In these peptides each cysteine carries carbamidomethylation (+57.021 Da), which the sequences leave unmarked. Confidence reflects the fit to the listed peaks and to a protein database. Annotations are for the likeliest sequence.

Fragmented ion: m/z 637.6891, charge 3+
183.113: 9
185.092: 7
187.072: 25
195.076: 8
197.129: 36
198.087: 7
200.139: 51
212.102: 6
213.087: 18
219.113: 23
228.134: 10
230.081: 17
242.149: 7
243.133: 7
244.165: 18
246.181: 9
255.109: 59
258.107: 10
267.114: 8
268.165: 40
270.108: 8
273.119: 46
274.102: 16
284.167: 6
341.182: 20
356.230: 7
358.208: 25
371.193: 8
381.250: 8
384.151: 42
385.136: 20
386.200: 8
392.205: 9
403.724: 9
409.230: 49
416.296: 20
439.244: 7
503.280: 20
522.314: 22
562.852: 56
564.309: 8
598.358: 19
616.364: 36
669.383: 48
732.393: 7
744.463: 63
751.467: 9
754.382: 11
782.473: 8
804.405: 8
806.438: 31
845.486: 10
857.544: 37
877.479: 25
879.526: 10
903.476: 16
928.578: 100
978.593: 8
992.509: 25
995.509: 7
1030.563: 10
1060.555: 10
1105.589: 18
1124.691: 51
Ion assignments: 246.181 y2+ +VK | 503.280 y4+ +EQ | 616.364 y5+ +L | 744.463 y6+ +K | 857.544 y7+ +I | 928.578 y8+ +A | 1124.691 y10+ +PV | 562.852 y10++ | 273.119 b3+ +GTN | 386.200 b4+ +I | 356.230 y3-H2O+ | 598.358 y5-H2O+ | 255.109 b3-H2O+ | 358.208 a4+ | 268.165 PVA internal | 270.108 GDP internal | 274.102 TGD internal | 371.193 LEQ internal | 381.250 PVAI internal
Likeliest peptide: GTNIQTGDPVAIKLEQVK
Confidence: 0.99
Alternative assignments: none close
Modifications: none | Explained intensity: 46% | Bonds covered: 9 of 17 | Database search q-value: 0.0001 | From protein: non-specific serine/threonine protein kinase (LMXM_34_1010, E9B5Y1) | Protein positions: 28-45 | Precursor neutral mass: 1910.045 Da

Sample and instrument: Derived from Leishmania mexicana MHOM/GT/2001/U1103. Experimental condition: strain: MHOM/GT/2001/U1103 Cas9 T7; material: flagellar skeletons (axonemes) of promastigotes; genotype: parental (Cas9 T7); extract: detergent- and salt-insoluble flagellar skeleton fraction. Digestion protease: trypsin. MS/MS on Q Exactive, fragmentation by HCD.